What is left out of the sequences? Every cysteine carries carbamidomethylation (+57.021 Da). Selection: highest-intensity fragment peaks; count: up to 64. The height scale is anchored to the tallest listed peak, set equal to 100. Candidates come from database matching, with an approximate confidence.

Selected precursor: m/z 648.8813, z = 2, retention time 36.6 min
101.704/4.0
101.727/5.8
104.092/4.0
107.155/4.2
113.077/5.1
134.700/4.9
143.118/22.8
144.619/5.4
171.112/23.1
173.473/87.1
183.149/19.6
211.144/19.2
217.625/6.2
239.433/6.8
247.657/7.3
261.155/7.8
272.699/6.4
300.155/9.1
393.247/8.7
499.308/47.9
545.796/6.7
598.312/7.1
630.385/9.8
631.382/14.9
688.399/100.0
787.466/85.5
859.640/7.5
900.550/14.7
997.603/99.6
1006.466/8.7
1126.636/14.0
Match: AVEPIVGGTVLNK (99%)
Modifications: none
Elemental formula: C58H101N15O18
Calculated mass: 1295.7449 Da
Explained intensity: 71%
Bond coverage: 7 of 12
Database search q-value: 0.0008
Peak annotations:
mz,ion
143.118,a2
171.112,b2
183.149,internal PI-CO
211.144,internal PI
261.155,y2
300.155,b3
499.308,y10^2
631.382,y6
688.399,y7
787.466,y8
900.550,y9
997.603,y10
1126.636,y11

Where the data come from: Sample organism: Schizosaccharomyces japonicus. Experimental condition: material: vegetative cells; genotype: parental strain (untagged); treatment: no bait (parental control); extract: streptavidin enrichment of biotinylated proteins. Protease for the digest: trypsin. The measurements used Orbitrap Fusion as the mass spectrometer and HCD for fragmentation.